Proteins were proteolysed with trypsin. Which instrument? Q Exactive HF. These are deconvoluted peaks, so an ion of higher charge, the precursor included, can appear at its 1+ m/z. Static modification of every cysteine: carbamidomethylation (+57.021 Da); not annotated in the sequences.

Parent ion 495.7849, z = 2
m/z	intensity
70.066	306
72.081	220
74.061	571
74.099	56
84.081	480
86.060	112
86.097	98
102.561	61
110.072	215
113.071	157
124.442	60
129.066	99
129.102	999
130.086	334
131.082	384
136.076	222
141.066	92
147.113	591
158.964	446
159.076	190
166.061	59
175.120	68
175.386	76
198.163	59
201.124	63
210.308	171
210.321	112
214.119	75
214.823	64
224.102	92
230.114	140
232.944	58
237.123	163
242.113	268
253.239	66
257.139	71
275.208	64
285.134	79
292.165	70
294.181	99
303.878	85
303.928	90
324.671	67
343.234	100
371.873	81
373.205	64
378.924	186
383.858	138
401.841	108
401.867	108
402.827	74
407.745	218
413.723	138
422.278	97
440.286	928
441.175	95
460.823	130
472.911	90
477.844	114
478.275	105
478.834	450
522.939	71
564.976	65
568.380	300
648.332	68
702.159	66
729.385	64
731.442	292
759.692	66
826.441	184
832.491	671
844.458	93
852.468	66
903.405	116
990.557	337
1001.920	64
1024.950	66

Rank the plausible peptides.
GTTYKPPVK 0.99

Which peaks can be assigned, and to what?
* 70.07 = imm(P)
* 72.08 = imm(V)
* 74.06 = imm(T)
* 84.08 = imm(K-17)
* 129.10 = y1-18
* 130.09 = y1-17
* 131.08 = a2
* 136.08 = imm(Y)
* 141.07 = b2-18
* 147.11 = y1
* 159.08 = b2
* 242.11 = b3-18
* 292.17 = internal-YK
* 294.18 = internal-PPV
* 324.67 = b6^2
* 343.23 = y3
* 407.75 = y7-18^2
* 413.72 = b8-18^2
* 422.28 = y4-18
* 440.29 = y4
* 568.38 = y5
* 648.33 = b6
* 731.44 = y6
* 826.44 = b8-18
* 832.49 = y7
* 844.46 = b8
* 990.56 = precursor

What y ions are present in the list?
y1, y3, y4, y5, y6 and y7.

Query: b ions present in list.
b2, b6 and b8.

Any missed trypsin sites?
None present.

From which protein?
Putative rhomboid family protein (NVIE_029200, A0A060HNY9), residues 236 to 244.